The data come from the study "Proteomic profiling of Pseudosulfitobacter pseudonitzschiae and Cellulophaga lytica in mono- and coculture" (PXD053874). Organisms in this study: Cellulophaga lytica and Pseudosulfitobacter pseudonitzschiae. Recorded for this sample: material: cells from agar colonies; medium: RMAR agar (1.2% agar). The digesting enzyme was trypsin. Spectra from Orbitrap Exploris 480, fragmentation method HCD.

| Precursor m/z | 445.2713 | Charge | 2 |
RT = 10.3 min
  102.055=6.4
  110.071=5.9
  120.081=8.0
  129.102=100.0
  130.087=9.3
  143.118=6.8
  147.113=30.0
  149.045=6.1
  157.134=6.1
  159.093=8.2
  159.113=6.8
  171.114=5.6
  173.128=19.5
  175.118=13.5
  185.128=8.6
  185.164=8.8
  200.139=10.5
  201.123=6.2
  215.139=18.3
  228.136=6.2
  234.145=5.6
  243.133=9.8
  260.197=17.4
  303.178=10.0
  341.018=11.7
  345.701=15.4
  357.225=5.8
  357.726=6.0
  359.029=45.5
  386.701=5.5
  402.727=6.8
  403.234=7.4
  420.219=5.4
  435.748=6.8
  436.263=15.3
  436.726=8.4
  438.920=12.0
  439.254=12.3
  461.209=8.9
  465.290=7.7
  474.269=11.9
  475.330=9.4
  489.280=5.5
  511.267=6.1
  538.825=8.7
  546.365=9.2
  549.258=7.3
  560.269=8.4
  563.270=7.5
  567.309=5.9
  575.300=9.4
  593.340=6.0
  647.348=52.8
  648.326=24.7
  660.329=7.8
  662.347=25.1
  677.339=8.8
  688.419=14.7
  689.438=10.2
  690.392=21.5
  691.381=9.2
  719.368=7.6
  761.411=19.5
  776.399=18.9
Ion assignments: [(175.118, "y1 +R"), (593.340, "y5"), (690.392, "y6 +P"), (345.701, "y6++"), (200.139, "b2 +KA"), (420.219, "y3-NH3"), (436.263, "prec-H2O++")]
Match: KAPGVVYR (85%); alternatively something else (15%)
Modifications: none
Chemical formula: C41H68N12O10
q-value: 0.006
Source protein: ATP synthase subunit alpha (atpA, F0RHV5)
Residues: 134-141
Observed mass: 888.528 Da
Order taken from the database: K1-A2, G4-Y7